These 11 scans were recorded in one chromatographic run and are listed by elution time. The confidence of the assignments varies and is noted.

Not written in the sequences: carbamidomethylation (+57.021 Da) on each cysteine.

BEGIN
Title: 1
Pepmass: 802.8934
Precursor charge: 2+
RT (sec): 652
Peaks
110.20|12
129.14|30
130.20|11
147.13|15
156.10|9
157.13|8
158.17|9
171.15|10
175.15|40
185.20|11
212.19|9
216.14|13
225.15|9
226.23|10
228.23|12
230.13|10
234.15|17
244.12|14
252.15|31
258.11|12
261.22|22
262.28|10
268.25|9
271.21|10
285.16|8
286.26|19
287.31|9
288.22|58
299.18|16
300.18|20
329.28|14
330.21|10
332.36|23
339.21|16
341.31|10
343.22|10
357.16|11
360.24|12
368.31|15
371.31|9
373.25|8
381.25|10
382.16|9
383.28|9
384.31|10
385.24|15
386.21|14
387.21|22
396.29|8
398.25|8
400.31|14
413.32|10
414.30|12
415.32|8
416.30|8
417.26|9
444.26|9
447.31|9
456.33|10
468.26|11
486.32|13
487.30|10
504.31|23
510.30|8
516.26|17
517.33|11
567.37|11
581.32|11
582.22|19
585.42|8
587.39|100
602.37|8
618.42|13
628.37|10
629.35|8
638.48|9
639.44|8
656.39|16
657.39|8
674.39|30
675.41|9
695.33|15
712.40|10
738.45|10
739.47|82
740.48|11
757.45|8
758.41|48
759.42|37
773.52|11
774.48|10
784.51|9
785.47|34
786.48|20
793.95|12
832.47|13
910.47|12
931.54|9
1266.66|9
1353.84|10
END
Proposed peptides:
1. GGHSGGEIHVGLGN[+0.9840]ANK 0.80
2. GGHSGGEIHVGLGNAN[+0.9840]K 0.15
Protein: Cytosol non-specific dipeptidase (pepD, P15288) | Position in protein: 213-229
Ions assigned (top candidate): [(252.15, "b3"), (674.39, "y7"), (129.14, "y1-H2O"), (504.31, "y5"), (332.36, "y3"), (261.22, "y2"), (582.22, "b7"), (234.15, "b3-H2O"), (656.39, "y7-H2O"), (339.21, "b4"), (695.33, "b8"), (368.31, "a5"), (147.13, "y1"), (832.47, "b9"), (486.32, "y5-H2O"), (910.47, "y9"), (110.20, "Imm-H"), (793.95, "parent-H2O++"), (773.52, "y8"), (1353.84, "y14"), (675.41, "y7 isotope"), (1266.66, "y13"), (447.31, "y4"), (931.54, "b10"), (396.29, "b5")]

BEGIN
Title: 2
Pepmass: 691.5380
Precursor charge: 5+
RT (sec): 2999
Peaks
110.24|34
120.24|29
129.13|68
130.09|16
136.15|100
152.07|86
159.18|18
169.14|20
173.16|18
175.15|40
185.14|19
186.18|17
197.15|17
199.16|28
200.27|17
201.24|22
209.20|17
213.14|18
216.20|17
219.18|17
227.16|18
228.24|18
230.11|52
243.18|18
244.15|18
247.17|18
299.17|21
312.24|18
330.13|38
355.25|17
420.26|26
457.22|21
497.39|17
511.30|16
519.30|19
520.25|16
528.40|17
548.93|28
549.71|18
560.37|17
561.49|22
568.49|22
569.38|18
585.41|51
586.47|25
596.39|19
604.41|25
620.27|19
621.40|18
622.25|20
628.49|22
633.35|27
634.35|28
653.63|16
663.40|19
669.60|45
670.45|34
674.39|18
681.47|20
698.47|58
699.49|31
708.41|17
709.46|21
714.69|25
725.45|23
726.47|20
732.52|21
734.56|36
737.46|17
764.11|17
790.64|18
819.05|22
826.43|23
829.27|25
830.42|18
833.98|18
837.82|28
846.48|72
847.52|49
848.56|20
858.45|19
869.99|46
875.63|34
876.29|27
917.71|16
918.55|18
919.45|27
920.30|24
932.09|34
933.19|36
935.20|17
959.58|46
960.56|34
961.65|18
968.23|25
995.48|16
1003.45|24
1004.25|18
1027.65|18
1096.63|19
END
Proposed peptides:
1. KTNLAGLMDGYFHHEASIEGGQHLNVNVMNR picked at isotope +1 0.80
Ions assigned: [(136.15, "Imm-Y"), (846.48, "y7"), (698.47, "b7"), (230.11, "b2"), (585.41, "b6"), (847.52, "y7 isotope"), (959.58, "y8"), (869.99, "y16++"), (175.15, "y1"), (734.56, "y13++"), (110.24, "Imm-H"), (875.63, "y23+++"), (960.56, "y8 isotope"), (699.49, "b7 isotope"), (120.24, "Imm-F"), (633.35, "y5"), (420.26, "y3"), (586.47, "b6 isotope"), (732.52, "y6"), (681.47, "b7-NH3"), (519.30, "y4"), (1096.63, "y9"), (213.14, "b2-NH3"), (528.40, "b5"), (511.30, "b5-NH3")]

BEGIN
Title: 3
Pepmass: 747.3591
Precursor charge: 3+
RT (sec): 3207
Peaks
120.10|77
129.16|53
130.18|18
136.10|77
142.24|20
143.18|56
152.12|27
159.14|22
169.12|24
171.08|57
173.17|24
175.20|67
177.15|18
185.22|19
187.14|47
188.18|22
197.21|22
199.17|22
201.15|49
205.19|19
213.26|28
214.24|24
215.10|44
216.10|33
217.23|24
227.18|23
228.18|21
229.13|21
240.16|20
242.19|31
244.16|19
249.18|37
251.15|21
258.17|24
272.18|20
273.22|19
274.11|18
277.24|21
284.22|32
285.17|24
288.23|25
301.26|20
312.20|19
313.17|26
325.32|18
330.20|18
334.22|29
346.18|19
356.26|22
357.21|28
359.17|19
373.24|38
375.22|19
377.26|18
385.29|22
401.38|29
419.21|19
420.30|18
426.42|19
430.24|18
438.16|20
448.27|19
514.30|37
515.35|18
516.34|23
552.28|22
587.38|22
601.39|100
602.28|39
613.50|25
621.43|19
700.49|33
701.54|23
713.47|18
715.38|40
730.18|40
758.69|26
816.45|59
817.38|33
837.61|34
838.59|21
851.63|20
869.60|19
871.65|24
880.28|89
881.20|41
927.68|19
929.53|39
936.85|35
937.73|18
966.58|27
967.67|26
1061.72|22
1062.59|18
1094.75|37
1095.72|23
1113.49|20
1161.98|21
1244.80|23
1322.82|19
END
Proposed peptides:
1. AVITATQM[+15.9949]MESMITNPMPTR picked at isotope +1 0.35
2. AVITATQMM[+15.9949]ESMITNPMPTR picked at isotope +1 0.30
3. AVITATQMMESM[+15.9949]ITNPMPTR picked at isotope +1 0.25
Protein: Pyruvate kinase II (pykA, P21599) | Position in protein: 279-298
Ions assigned (top candidate): [(601.39, "y5"), (175.20, "y1"), (816.45, "y7"), (171.08, "b2"), (143.18, "a2"), (187.14, "y3++"), (715.38, "y6"), (602.28, "y5 isotope"), (929.53, "y8"), (373.24, "y3"), (817.38, "y7 isotope"), (284.22, "b3"), (258.17, "y2-H2O"), (356.26, "y3-NH3"), (385.29, "b4"), (301.26, "y5++")]

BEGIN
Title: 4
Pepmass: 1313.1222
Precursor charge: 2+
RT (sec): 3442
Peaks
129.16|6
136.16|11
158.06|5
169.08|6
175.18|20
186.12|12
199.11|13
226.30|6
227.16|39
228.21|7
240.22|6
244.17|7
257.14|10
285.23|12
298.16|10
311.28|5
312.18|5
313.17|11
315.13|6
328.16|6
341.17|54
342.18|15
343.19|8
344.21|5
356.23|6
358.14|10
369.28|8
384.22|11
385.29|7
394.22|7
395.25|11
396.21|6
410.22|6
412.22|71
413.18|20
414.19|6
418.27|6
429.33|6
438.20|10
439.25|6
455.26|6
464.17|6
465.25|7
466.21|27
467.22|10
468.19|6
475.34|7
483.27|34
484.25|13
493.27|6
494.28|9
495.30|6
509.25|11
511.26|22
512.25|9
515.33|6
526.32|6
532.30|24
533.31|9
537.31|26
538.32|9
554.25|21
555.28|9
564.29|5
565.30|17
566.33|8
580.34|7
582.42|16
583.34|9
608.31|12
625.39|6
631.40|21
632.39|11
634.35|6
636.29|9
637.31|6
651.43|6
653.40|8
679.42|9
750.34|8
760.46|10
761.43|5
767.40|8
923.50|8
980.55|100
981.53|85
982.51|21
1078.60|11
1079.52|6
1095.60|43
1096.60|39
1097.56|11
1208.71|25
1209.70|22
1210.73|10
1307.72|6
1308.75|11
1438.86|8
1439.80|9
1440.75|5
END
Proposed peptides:
1. AAPENAVANAYDMVIN[+0.9840]GYEVGGGSVR 0.95
Calculated mass: 2624.2177 Da | Intensity explained: 46% | Protein: Aspartate--tRNA ligase (aspS, Q8XCI7) | Position in protein: 464-489
Ions assigned: [(980.55, "y10"), (341.17, "a4"), (1095.60, "y11"), (483.27, "b5"), (466.21, "b5-NH3"), (537.31, "b6-NH3"), (1208.71, "y12"), (532.30, "y6"), (1209.70, "y12 isotope"), (631.40, "y7"), (554.25, "b6"), (175.18, "y1"), (484.25, "b5 isotope"), (1078.60, "y11-NH3"), (136.16, "Imm-Y"), (632.39, "y7 isotope"), (760.46, "y8"), (257.14, "y2-NH3"), (467.22, "b5-NH3 isotope"), (533.31, "y6 isotope"), (555.28, "b6 isotope"), (636.29, "b7-NH3"), (538.32, "b6-NH3 isotope"), (923.50, "y9"), (369.28, "b4"), (1438.86, "y14"), (653.40, "b7"), (475.34, "y5"), (465.25, "b5-H2O"), (515.33, "y6-NH3"), (625.39, "a7"), (1307.72, "y13"), (526.32, "a6"), (240.22, "b3"), (455.26, "a5"), (1079.52, "y11-NH3 isotope"), (418.27, "y4"), (761.43, "y8 isotope"), (158.06, "y1-NH3")]

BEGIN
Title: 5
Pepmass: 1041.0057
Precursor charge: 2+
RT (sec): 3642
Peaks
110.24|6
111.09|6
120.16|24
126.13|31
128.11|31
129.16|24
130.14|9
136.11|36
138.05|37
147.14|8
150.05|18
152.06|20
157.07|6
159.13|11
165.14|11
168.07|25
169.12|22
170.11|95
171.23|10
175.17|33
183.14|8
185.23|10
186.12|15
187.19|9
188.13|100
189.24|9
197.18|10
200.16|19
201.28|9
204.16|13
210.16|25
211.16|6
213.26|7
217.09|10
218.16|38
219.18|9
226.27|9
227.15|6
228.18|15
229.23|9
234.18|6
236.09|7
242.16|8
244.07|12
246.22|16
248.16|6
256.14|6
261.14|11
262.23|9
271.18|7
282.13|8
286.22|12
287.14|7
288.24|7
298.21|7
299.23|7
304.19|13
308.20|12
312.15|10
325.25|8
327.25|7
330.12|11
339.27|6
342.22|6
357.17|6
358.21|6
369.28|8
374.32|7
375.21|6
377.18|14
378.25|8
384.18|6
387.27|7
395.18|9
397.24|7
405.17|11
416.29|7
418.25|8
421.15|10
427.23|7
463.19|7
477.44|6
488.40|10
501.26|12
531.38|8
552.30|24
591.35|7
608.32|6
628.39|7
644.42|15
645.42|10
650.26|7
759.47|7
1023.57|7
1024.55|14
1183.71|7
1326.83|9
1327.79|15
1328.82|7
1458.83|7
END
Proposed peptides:
1. FCSVEMGSFYLDIIKDR picked at isotope +1 0.80
Ions assigned: [(136.11, "Imm-Y"), (175.17, "y1"), (644.42, "y5"), (377.18, "b3-H2O"), (308.20, "b2"), (1326.83, "y11"), (395.18, "b3"), (418.25, "y3"), (531.38, "y4"), (759.47, "y6"), (157.07, "y1-H2O")]

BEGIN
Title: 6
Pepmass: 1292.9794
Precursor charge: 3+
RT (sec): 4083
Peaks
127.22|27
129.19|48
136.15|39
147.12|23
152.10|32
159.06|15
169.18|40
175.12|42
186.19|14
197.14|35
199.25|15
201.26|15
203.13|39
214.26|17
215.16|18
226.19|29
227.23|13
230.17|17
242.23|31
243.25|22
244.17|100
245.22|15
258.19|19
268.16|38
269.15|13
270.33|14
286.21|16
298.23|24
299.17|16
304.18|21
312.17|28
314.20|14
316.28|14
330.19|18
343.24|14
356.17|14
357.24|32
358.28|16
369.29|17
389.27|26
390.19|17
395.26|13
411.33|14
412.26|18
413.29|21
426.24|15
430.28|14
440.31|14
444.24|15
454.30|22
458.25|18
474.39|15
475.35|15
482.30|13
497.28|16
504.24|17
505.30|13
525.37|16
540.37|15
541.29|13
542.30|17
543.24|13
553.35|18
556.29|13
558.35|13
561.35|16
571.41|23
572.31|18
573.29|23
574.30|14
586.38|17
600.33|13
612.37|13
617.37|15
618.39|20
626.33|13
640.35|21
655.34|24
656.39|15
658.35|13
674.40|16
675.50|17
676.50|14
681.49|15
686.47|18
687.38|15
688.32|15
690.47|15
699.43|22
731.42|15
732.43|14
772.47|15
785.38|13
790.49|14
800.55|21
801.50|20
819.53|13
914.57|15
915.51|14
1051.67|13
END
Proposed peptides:
1. AMTPVAWWMLHEETVYKGGDTVTLNETDLTQIPK picked at isotope +2 0.60
Ions assigned: [(244.17, "y2"), (129.19, "y1-H2O"), (175.12, "a2"), (203.13, "b2"), (136.15, "Imm-Y"), (357.24, "y3"), (226.19, "y2-H2O"), (147.12, "y1"), (699.43, "y6"), (304.18, "b3"), (586.38, "y5"), (159.06, "Imm-W"), (482.30, "b5-H2O")]

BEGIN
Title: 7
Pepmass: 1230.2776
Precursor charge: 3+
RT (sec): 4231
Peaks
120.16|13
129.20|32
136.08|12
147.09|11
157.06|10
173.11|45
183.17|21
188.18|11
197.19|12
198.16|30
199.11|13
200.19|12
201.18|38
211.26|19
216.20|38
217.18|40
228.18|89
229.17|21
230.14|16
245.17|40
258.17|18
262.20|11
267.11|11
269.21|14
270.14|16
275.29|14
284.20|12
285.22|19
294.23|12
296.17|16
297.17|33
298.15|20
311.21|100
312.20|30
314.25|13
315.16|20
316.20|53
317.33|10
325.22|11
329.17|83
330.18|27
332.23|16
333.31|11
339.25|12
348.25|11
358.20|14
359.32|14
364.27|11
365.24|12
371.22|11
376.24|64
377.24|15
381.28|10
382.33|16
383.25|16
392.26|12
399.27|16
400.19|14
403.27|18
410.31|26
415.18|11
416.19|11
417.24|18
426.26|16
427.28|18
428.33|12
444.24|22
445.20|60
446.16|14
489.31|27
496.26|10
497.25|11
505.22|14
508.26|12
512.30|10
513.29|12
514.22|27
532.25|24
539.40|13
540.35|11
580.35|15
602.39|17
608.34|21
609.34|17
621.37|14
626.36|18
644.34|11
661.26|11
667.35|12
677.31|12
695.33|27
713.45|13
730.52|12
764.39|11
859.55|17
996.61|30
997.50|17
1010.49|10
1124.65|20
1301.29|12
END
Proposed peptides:
1. INTVESPFAEYSSLDELFQETYKHEQLITQK picked at isotope +1 0.85
Calculated mass: 3686.7992 Da | Intensity explained: 33% | Protein: Bacterial non-heme ferritin (ftnA, P0A9A0) | Position in protein: 70-100
Ions assigned: [(311.21, "b3-H2O"), (228.18, "b2"), (329.17, "b3"), (376.24, "y3"), (245.17, "y4++"), (129.20, "y1-H2O"), (996.61, "y8"), (489.31, "y4"), (1124.65, "y9"), (258.17, "y2-NH3"), (626.36, "b6-H2O or b11++"), (859.55, "y7"), (602.39, "y5"), (997.50, "y8 isotope"), (377.24, "y3 isotope"), (275.29, "y2"), (358.20, "y3-H2O"), (120.16, "Imm-F"), (730.52, "y6"), (136.08, "Imm-Y"), (644.34, "b6"), (147.09, "y1")]

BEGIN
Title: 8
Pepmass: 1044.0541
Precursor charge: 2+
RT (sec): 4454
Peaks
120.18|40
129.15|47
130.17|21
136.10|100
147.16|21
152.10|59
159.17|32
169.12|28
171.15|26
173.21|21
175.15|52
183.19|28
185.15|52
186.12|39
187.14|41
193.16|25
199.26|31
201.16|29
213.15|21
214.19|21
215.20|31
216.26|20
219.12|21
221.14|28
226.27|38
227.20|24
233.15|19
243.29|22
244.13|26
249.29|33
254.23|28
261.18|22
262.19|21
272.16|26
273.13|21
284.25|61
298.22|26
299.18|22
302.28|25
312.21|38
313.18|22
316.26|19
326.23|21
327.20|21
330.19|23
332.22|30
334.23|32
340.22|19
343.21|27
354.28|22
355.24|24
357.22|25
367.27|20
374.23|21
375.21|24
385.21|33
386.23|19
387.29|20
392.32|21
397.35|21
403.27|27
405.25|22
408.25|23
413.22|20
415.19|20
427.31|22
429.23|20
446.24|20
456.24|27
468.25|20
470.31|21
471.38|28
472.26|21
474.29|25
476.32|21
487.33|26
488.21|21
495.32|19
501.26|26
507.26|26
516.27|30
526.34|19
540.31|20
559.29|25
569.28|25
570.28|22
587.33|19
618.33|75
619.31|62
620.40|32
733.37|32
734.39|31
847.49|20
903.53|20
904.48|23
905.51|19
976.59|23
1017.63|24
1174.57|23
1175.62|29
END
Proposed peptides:
1. AISMLAILTGNVGIN[+0.9840]GGNSGAR 0.70
Ions assigned: [(618.33, "y7"), (185.15, "b2"), (175.15, "y1"), (385.21, "b4-H2O"), (733.37, "y8"), (516.27, "b5"), (254.23, "b3-H2O"), (403.27, "b4"), (272.16, "b3"), (244.13, "a3"), (569.28, "b6-H2O"), (375.21, "a4"), (903.53, "y10"), (587.33, "b6")]

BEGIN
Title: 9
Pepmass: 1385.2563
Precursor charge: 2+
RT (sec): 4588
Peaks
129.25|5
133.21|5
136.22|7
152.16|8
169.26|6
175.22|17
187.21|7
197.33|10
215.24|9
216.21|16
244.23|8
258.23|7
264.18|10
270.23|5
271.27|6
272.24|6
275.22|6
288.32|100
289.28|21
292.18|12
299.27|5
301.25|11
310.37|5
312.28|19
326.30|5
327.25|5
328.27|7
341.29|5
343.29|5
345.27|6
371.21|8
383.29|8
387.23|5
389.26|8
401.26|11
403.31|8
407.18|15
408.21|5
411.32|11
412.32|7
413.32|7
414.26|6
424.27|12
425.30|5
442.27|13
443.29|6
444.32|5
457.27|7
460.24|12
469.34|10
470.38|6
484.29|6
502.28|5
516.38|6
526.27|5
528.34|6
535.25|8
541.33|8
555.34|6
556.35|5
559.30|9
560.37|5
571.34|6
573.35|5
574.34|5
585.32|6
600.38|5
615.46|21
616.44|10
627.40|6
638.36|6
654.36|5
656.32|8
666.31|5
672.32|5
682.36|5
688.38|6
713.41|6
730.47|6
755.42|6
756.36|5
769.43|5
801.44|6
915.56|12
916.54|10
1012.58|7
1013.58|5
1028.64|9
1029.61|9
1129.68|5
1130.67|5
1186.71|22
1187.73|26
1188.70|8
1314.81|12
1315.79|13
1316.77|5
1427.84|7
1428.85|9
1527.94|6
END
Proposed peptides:
1. LTLNGDTAVELDVLKGTLGQDVIDIR picked at isotope +1 0.50
2. LTLNGDTAVELDVLKGTLGQ[+0.9840]DVIDIR 0.40
3. LTLN[+0.9840]GDTAVELDVLKGTLGQDVIDIR 0.10
Protein: Citrate synthase (gltA, P0ABH7) | Position in protein: 8-33
Ions assigned (top candidate): [(288.32, "y2"), (1186.71, "y11"), (615.46, "y5"), (175.22, "y1"), (442.27, "b4"), (424.27, "b4-H2O"), (915.56, "y8"), (1314.81, "y12"), (616.44, "y5 isotope"), (197.33, "b2-H2O"), (1028.64, "y9"), (215.24, "b2"), (403.31, "y3"), (328.27, "b3"), (187.21, "a2"), (1427.84, "y13"), (713.41, "y6-NH3"), (516.38, "y4"), (730.47, "y6"), (271.27, "y2-NH3"), (1129.68, "y10"), (310.37, "b3-H2O"), (270.23, "y2-H2O"), (769.43, "b8-NH3")]

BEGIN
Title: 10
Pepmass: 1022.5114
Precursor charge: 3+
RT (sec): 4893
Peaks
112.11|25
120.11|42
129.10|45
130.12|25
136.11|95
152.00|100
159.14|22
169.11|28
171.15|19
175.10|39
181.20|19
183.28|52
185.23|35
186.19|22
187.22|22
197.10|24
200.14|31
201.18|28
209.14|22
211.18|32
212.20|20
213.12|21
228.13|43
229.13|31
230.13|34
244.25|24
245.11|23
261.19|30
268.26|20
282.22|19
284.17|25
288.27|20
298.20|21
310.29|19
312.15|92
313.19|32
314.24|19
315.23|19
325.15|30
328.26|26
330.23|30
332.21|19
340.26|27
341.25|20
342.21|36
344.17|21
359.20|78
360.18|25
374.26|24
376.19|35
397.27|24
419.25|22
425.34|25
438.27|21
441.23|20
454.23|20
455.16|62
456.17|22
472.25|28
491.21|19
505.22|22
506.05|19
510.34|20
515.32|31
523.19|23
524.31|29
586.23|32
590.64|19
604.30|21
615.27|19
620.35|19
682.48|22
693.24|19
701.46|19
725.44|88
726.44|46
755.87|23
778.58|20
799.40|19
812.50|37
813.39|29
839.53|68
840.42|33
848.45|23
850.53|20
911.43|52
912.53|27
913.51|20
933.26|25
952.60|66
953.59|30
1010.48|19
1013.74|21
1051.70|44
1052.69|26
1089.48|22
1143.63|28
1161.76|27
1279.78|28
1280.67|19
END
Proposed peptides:
1. INPIEDMPYDEN[+0.9840]GTPVDIVLNPLGVPSR 0.90
2. INPIEDMPYDENGTPVDIVLNPLGVPSR picked at isotope +1 0.05
Calculated mass: 3064.5063 Da | Intensity explained: 29% | Protein: DNA-directed RNA polymerase subunit beta (rpoB, P0A8V4) | Position in protein: 1079-1106
Ions assigned (top candidate): [(136.11, "Imm-Y"), (725.44, "y7"), (359.20, "y3"), (839.53, "y8"), (952.60, "y9"), (726.44, "y7 isotope"), (1051.70, "y10"), (228.13, "b2"), (175.10, "y1"), (840.42, "y8 isotope"), (515.32, "y5"), (200.14, "a2"), (953.59, "y9 isotope"), (325.15, "b3"), (1279.78, "y12"), (1052.69, "y10 isotope"), (360.18, "y3 isotope"), (682.48, "b6"), (438.27, "b4"), (441.23, "y4-NH3"), (1280.67, "y12 isotope")]

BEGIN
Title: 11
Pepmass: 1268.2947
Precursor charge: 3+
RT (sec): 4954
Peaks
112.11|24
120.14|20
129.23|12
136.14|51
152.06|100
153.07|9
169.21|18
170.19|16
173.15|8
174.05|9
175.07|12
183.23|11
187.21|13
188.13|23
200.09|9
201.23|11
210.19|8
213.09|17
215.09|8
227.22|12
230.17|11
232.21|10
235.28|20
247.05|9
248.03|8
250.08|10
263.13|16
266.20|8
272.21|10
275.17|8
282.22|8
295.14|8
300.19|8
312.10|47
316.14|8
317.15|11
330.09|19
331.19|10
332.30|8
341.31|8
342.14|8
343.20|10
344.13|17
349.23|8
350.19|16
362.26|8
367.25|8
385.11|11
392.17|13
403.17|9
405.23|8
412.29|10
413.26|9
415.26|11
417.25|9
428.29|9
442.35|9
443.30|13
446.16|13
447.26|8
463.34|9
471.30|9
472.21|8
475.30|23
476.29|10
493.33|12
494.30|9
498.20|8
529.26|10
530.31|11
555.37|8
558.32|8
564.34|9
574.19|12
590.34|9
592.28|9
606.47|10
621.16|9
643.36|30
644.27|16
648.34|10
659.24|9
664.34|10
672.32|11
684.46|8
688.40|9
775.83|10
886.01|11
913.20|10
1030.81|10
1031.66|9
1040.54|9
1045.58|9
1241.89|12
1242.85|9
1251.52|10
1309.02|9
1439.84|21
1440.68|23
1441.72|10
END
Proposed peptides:
1. MMETVFFALDDAEQLFAHHQPTPVTSVDLLGQGR picked at isotope +2 0.90
2. MMETVFFALDDAEQLFAHHQ[+0.9840]PTPVTSVDLLGQGR picked at isotope +1 0.05
Calculated mass: 3799.8338 Da | Intensity explained: 17% | Protein: Phosphoribosylformylglycinamidine synthase (purL, Q8XA46) | Position in protein: 135-168
Ions assigned (top candidate): [(643.36, "y6"), (1440.68, "y14 isotope"), (1439.84, "y14"), (120.14, "Imm-F"), (263.13, "b2"), (644.27, "y6 isotope"), (392.17, "b3"), (175.07, "y1"), (530.31, "y5"), (343.20, "y3-NH3"), (232.21, "y2"), (1030.81, "y19++"), (592.28, "b5"), (417.25, "y4"), (1045.58, "y10")]

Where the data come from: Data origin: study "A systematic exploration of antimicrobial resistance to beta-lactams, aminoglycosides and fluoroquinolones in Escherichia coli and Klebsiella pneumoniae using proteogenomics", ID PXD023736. Taxonomy: Escherichia coli. The sample: material: cell pellet; medium: Mueller-Hinton II broth; time: overnight culture. Digested with trypsin. MS/MS on Orbitrap Fusion Lumos, fragmentation by HCD. The fragment scans are low resolution (about ±0.5 m/z).